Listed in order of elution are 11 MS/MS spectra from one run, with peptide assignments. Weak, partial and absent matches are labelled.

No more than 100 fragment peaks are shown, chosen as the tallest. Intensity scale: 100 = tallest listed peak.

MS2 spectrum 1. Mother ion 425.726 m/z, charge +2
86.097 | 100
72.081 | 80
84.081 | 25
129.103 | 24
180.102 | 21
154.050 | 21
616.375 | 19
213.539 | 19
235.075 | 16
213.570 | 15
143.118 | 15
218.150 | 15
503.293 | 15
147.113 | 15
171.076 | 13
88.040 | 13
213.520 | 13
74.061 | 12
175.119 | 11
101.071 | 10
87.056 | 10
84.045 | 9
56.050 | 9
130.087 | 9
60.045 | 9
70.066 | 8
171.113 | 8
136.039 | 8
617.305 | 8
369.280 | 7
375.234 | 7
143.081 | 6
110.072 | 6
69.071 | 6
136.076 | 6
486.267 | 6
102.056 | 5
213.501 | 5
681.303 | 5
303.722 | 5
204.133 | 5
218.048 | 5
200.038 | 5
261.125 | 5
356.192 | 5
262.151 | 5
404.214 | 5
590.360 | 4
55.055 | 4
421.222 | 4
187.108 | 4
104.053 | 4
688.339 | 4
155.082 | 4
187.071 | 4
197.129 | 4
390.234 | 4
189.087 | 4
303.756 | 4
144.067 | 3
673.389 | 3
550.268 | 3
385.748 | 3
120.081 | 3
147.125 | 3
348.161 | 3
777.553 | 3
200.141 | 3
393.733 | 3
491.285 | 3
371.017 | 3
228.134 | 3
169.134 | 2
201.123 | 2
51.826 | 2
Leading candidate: SM(ox)IQLSR
Confidence in the match: 0.80
Not ruled out: another sequence or form - 0.20
Ions assigned: a1 (60.05) | imm(Q-17) (84.05) | imm(L/I) (86.10) | imm(Q) (101.07) | imm(M) (104.05) | b2-64 (171.08) | y1 (175.12) | b2 (235.08) | y2 (262.15) | b3 (348.16) | y3 (375.23) | y4-17 (486.27) | y4 (503.29) | y5 (616.38)

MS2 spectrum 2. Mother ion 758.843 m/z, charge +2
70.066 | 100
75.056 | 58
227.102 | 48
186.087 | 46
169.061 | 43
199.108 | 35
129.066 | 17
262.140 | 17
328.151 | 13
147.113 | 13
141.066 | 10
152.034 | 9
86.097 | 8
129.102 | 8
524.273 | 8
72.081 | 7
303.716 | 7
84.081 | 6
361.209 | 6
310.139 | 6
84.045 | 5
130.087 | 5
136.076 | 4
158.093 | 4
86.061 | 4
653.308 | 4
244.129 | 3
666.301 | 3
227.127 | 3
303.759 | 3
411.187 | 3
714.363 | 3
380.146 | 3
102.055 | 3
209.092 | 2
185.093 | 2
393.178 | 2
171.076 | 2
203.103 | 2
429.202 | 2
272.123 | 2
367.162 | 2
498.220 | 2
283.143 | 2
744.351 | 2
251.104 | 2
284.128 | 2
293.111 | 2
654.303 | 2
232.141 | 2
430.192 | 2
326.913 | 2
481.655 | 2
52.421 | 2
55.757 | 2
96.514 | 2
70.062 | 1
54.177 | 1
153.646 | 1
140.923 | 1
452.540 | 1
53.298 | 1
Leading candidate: GQPETTSYEYVDK
Confidence in the match: 0.99
Backbone bonds with an ion: 7 of 12 | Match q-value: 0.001 | Residues whose order the peaks leave open: G1-Q2, E4-Y8
Ions assigned: imm(P) (70.07) | imm(V) (72.08) | imm(E-18) (84.05) | imm(K-17) (84.08) | imm(E) (102.06) | y1-18 (129.10) | y1-17 (130.09) | imm(Y) (136.08) | y1 (147.11) | a2 (158.09) | b2-17 (169.06) | int TT-18 (185.09) | b2 (186.09) | int PE-28 (199.11) | int TT (203.10) | int PE-18 (209.09) | int PE (227.10) | y2-18 (244.13) | int SY (251.10) | y2 (262.14) | b3 (283.14) | int YE (293.11) | int PET-18 (310.14) | int PET (328.15) | y3 (361.21) | int SYE (380.15) | int PETT (429.20) | y4 (524.27) | y5 (653.31) | y11^2 (666.30)

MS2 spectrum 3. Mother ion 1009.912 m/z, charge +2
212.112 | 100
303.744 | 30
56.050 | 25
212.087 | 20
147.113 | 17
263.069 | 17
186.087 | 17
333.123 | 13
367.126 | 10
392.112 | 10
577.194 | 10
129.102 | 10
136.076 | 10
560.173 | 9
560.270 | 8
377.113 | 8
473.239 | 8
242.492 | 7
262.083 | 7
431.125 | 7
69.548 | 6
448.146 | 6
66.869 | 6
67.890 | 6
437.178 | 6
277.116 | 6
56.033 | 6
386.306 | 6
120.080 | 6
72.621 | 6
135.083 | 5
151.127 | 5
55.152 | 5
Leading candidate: ANM(ox)DEFAMGGSTETSYYK with an M+1 precursor
Confidence in the match: 0.90
Backbone bonds with an ion: 7 of 17 | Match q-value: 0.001 | Residues whose order the peaks leave open: A1-N2, F6-T14
Ions assigned: imm(F) (120.08) | y1-18 (129.10) | imm(Y) (136.08) | y1 (147.11) | b2 (186.09) | b3 (333.12) | int NM(ox)D (377.11) | int M(ox)DE (392.11) | b4-17 (431.13) | b4 (448.15) | y3 (473.24) | y4 (560.27) | b5 (577.19)

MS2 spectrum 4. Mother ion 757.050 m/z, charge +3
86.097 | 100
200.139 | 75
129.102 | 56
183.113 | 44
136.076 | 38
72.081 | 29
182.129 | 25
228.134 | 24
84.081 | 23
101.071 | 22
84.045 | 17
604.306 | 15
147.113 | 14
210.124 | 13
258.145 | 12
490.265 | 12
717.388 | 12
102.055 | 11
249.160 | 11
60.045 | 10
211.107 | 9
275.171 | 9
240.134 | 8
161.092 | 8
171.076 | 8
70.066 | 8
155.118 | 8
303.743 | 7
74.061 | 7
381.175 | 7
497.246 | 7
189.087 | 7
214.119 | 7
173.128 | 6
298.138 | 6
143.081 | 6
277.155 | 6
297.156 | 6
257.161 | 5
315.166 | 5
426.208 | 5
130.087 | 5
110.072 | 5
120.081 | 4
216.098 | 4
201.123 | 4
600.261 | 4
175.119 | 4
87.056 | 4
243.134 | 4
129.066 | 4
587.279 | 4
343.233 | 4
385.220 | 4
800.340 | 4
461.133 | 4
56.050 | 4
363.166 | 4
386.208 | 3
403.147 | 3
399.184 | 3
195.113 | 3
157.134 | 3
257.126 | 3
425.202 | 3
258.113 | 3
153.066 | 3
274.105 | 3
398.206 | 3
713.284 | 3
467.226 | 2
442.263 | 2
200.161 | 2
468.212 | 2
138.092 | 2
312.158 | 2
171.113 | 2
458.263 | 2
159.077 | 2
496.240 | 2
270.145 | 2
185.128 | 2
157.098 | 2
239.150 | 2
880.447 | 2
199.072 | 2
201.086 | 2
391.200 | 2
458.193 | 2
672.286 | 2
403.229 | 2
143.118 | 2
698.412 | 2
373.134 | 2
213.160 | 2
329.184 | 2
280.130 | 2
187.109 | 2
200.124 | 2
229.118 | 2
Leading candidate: QVSTSDAEKIESLYLNSQQK with an M+1 precursor
Confidence in the match: 0.90
Backbone bonds with an ion: 9 of 19 | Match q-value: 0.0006 | Residues whose order the peaks leave open: Q1-V2, T4-L13
Ions assigned: imm(S) (60.05) | imm(V) (72.08) | y1^2 (74.06) | imm(E-18) (84.05) | imm(K-17) (84.08) | imm(L/I) (86.10) | imm(N) (87.06) | a1 (101.07) | imm(E) (102.06) | y1-18 (129.10) | y1-17 (130.09) | imm(Y) (136.08) | y2^2 (138.09) | y1 (147.11) | int ST-28 (161.09) | int ST-18 (171.08) | int SL-28 (173.13) | int SL-18 (183.11) | int VS (187.11) | int ST (189.09) | a2 (200.14) | int AE (201.09) | int SL (201.12) | b2-18 (210.12) | b2-17 (211.11) | int SQ (216.10) | b2 (228.13) | int IE (243.13) | int LY-28 (249.16) | int QQ (257.13) | y2-18 (257.16) | y2-17 (258.15) | int SDA (274.11) | y2 (275.17) | int LY (277.16) | b3-18 (297.16) | b3-17 (298.14) | b3 (315.17) | int AEK (329.18) | y3-18 (385.22) | y3-17 (386.21) | int YLN (391.20) | b4-18 (398.21) | b4-17 (399.18) | int SDAE (403.15) | y3 (403.23) | int AEKI (442.26) | int KIES (458.26) | y4 (490.27) | y5-17 (587.28) | b6-18 (600.26) | y5 (604.31) | b7-17 (672.29) | y6 (717.39) | b8-18 (800.34) | y7 (880.45)

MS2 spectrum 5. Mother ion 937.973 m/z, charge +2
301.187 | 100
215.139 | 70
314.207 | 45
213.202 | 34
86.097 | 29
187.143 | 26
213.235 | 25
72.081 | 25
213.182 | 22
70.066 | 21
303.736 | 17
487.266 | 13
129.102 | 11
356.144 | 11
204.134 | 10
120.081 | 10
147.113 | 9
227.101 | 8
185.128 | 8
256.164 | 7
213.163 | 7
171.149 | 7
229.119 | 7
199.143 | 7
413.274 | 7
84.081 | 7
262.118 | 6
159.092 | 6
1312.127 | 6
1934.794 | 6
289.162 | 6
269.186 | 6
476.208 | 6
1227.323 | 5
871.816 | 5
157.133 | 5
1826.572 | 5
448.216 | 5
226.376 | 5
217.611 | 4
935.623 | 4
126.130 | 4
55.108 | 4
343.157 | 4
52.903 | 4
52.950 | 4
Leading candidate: TLVVENN(deam)GTVM(ox)AAAWPGK
Confidence in the match: 0.60
Not ruled out: TLVVEN(deam)NGTVM(ox)AAAWPGK - 0.10; another sequence or form - 0.30
Ions assigned, assuming the first: imm(P) (70.07) | imm(V) (72.08) | imm(K-17) (84.08) | imm(L/I) (86.10) | y1-18 (129.10) | y1 (147.11) | imm(W) (159.09) | int VV-28 (171.15) | a2 (187.14) | int VV (199.14) | y2 (204.13) | b2 (215.14) | int VE (229.12) | y3 (301.19) | b3 (314.21) | b4 (413.27) | y4 (487.27)

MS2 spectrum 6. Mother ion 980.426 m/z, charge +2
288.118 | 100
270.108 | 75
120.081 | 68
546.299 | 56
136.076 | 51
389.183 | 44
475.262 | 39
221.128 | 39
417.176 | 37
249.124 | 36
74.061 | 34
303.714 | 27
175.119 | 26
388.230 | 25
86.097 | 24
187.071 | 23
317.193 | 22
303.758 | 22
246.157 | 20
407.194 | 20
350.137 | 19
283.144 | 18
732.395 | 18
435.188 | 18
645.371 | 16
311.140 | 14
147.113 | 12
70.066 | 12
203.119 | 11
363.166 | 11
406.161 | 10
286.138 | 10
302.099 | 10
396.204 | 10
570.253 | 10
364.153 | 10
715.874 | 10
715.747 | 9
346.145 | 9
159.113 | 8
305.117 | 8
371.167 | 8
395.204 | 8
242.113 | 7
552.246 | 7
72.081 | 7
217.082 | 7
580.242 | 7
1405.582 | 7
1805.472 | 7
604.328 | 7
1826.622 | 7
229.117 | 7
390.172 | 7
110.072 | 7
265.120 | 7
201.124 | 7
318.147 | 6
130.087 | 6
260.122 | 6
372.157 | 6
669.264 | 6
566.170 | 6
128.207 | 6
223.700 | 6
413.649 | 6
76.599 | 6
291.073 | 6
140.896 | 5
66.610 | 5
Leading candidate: ADTFYGDDDVESVASAAAR
Confidence in the match: 0.90
Backbone bonds with an ion: 11 of 18 | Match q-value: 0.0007 | Residues whose order the peaks leave open: A1-D2, Y5-E11
Ions assigned: imm(V) (72.08) | imm(T) (74.06) | imm(F) (120.08) | imm(Y) (136.08) | y1 (175.12) | b2 (187.07) | int VE-28 (201.12) | int DT (217.08) | int TF-28 (221.13) | int VE (229.12) | y2 (246.16) | int TF (249.12) | a3 (260.12) | b3-18 (270.11) | int FY-28 (283.14) | b3 (288.12) | int FY (311.14) | y3 (317.19) | int DTF (364.15) | y4 (388.23) | a4 (407.19) | b4-18 (417.18) | b4 (435.19) | y5 (475.26) | y6 (546.30) | b5-18 (580.24) | y7 (645.37) | y8 (732.40)

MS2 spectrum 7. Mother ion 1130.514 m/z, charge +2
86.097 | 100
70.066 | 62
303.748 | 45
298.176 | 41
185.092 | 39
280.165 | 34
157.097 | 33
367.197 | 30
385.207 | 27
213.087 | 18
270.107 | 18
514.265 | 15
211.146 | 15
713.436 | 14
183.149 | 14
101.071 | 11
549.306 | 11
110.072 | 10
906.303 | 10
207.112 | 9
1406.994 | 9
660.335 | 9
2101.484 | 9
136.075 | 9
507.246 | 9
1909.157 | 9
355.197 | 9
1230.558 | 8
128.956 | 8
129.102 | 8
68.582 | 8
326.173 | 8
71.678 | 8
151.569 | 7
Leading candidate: SPLSFQYSQATAHDYGPDLY
Confidence in the match: 0.90
Backbone bonds with an ion: 5 of 19 | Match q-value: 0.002 | Residues whose order the peaks leave open: S1-P2, F5-Q6, Y7-G16, P17-Y20
Ions assigned: imm(P) (70.07) | imm(L/I) (86.10) | imm(Q) (101.07) | imm(H) (110.07) | imm(Y) (136.08) | a2 (157.10) | int PL-28 (183.15) | b2 (185.09) | int PL (211.15) | int PD (213.09) | int GPD (270.11) | b3-18 (280.17) | b3 (298.18) | int PDL (326.17) | b4-18 (367.20) | b4 (385.21) | y4 (507.25) | b5-18 (514.27) | b6 (660.34)

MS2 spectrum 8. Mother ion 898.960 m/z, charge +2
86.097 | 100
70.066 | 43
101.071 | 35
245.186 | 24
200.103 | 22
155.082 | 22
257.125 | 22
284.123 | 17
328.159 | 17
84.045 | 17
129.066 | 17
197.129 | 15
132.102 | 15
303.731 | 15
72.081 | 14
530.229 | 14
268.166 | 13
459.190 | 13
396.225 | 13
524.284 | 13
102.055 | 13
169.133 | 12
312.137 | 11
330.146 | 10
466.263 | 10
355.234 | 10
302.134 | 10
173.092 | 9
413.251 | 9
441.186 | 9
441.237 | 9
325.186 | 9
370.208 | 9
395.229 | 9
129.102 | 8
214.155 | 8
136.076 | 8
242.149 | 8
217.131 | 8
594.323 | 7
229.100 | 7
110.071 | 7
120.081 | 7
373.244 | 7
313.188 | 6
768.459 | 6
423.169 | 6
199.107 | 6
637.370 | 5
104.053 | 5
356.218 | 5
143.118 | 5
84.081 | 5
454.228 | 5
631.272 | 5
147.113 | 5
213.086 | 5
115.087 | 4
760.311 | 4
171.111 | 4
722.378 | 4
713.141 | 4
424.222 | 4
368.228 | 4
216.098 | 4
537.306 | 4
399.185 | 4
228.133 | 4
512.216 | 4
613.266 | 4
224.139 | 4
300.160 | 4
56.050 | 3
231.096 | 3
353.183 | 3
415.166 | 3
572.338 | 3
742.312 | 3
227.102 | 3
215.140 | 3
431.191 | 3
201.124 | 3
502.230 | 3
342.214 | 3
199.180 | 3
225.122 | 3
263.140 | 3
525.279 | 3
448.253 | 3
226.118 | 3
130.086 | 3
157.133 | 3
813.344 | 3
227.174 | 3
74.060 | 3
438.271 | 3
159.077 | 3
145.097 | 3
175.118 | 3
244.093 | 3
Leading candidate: ATEPMTEAPTPVAGAQLL
Confidence in the match: 0.99
Backbone bonds with an ion: 11 of 17 | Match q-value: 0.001 | Residues whose order the peaks leave open: A1-T2, A8-T10, P11-V12, A13-A15
Ions assigned: imm(P) (70.07) | imm(V) (72.08) | imm(T) (74.06) | imm(E-18) (84.05) | imm(L/I) (86.10) | imm(Q) (101.07) | imm(E) (102.06) | imm(M) (104.05) | y1 (132.10) | a2 (145.10) | b2-18 (155.08) | b2 (173.09) | int AGA (200.10) | y2-18 (227.17) | int VAG (228.13) | y2 (245.19) | int GAQ (257.13) | int PVA (268.17) | b3-18 (284.12) | b3 (302.13) | int PMT-18 (312.14) | int AQL (313.19) | int PVAG (325.19) | int AGAQ (328.16) | int PMT (330.15) | y3-18 (355.23) | y3-17 (356.22) | int GAQL (370.21) | y3 (373.24) | int PTPV (395.23) | int PVAGA (396.23) | b4 (399.19) | int TEPM (459.19) | int PTPVA (466.26) | a5 (502.23) | b5-18 (512.22) | int PVAGAQ (524.28) | b5 (530.23) | y6 (572.34) | b6-18 (613.27) | b6 (631.27) | b7-18 (742.31) | b7 (760.31) | y8 (768.46) | b8-18 (813.34)

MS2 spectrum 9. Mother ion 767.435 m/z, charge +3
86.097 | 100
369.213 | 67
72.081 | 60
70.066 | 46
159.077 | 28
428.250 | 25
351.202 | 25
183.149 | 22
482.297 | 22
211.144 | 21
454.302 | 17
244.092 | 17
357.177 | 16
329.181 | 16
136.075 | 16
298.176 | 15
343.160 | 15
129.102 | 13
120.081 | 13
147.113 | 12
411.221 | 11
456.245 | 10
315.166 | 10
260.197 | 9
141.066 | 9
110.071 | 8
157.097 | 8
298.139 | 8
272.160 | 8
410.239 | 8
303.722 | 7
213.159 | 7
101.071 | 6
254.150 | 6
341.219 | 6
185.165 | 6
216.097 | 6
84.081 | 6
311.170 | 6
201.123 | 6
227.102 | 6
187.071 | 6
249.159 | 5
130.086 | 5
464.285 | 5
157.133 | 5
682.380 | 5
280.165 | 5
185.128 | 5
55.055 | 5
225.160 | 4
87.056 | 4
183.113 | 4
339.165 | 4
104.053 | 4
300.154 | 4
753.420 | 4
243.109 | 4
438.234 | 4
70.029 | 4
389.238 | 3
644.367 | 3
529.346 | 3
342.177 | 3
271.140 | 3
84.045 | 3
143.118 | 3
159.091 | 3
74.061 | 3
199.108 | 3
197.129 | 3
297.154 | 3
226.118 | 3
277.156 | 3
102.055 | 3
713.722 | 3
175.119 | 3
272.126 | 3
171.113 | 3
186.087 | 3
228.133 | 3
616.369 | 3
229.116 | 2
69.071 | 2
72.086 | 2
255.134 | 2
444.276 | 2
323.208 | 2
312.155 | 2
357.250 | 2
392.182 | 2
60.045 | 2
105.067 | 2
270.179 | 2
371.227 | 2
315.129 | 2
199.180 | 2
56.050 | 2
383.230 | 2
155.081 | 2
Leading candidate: VGN(deam)ALPLSAIPEGTLIHNIELK
Confidence in the match: 0.75
Not ruled out: another sequence or form - 0.25
Ions assigned: imm(S) (60.05) | imm(P) (70.07) | imm(V) (72.08) | y1^2 (74.06) | imm(E-18) (84.05) | imm(K-17) (84.08) | imm(L/I) (86.10) | imm(N) (87.06) | imm(E) (102.06) | imm(H) (110.07) | a2 (129.10) | y1-17 (130.09) | y1 (147.11) | b2 (157.10) | int GN(deam)A (244.09) | int LSA-18 (254.15) | y2 (260.20) | b3 (272.13) | int LSA (272.16) | int PLS-18 (280.17) | int PLS (298.18) | int N(deam)AL (300.15) | a4 (315.17) | int NIE-18 (339.17) | b4 (343.16) | int NIE (357.18) | int PLSA (369.21) | y3-18 (371.23) | y3 (389.24) | int AIPE (411.22) | a5 (428.25) | b5-18 (438.23) | b5 (456.25) | int PLSAI (482.30) | y5 (616.37) | y12^2 (682.38) | b8 (753.42)

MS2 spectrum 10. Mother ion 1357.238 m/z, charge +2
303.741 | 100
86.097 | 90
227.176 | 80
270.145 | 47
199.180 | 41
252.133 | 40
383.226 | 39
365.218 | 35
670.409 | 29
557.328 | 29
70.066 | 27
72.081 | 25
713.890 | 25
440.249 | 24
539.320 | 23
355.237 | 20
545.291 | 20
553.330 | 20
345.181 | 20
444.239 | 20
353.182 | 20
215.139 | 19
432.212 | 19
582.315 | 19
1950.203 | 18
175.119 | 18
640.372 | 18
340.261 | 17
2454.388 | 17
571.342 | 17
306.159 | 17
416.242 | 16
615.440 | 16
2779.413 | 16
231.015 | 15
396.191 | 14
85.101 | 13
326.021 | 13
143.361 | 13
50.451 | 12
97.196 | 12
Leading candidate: LILSSGVTPATIPVPGADLDNVYLMR with an M+1 precursor
Confidence in the match: 0.90
Backbone bonds with an ion: 7 of 25 | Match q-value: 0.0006 | Residues whose order the peaks leave open: S4-G6, T8-V22, Y23-L24
Ions assigned: imm(P) (70.07) | imm(V) (72.08) | imm(L/I) (86.10) | y1 (175.12) | a2 (199.18) | b2 (227.18) | int TPA-18 (252.13) | int TPA (270.15) | y2 (306.16) | b3 (340.26) | int PATI (383.23) | b6-18 (553.33) | b6 (571.34) | y4 (582.32) | b7 (670.41)

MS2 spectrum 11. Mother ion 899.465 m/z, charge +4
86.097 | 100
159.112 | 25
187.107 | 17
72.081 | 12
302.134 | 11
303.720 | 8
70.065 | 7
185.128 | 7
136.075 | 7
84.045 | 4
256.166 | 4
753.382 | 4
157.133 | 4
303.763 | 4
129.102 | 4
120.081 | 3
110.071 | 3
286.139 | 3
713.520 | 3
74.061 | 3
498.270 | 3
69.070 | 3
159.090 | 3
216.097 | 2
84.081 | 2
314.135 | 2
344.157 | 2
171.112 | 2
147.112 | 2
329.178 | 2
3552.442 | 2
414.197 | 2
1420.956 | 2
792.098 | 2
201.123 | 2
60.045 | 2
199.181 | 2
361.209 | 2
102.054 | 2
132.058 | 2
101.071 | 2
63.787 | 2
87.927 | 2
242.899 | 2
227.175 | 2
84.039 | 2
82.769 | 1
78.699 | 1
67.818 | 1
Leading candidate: SVDPTTNPYTALAAILSAGLDGIDNKLEPSAHVDK with an M+1 precursor
Confidence in the match: 0.60
Not ruled out: another sequence or form - 0.40
Ions assigned: a1 (60.05) | imm(P) (70.07) | imm(V) (72.08) | y1^2 (74.06) | imm(E-18) (84.05) | imm(K-17) (84.08) | imm(L/I) (86.10) | imm(E) (102.05) | imm(H) (110.07) | y1-18 (129.10) | imm(Y) (136.08) | y1 (147.11) | int AL-28 (157.13) | a2 (159.11) | int GL (171.11) | int AL (185.13) | b2 (187.11) | int IL-28 (199.18) | int LS (201.12) | int TN (216.10) | int IL (227.18) | int ALA (256.17) | int GLD (286.14) | b3 (302.13) | int DPT (314.14) | y3 (361.21) | int PTTN (414.20) | y4 (498.27) | y7 (753.38)

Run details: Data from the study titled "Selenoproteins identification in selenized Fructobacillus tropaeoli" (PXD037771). Species sampled: Fructobacillus tropaeoli. Sample conditions: strain: CRL 2034; material: cell-free extract; medium: MRSf; time: 24 h growth; extract: size-exclusion chromatography selenium peak fraction, trypsin digest. The peptides come from proteins digested with trypsin. The peptide ions were fragmented by HCD; the mass spectrometer was Q Exactive HF.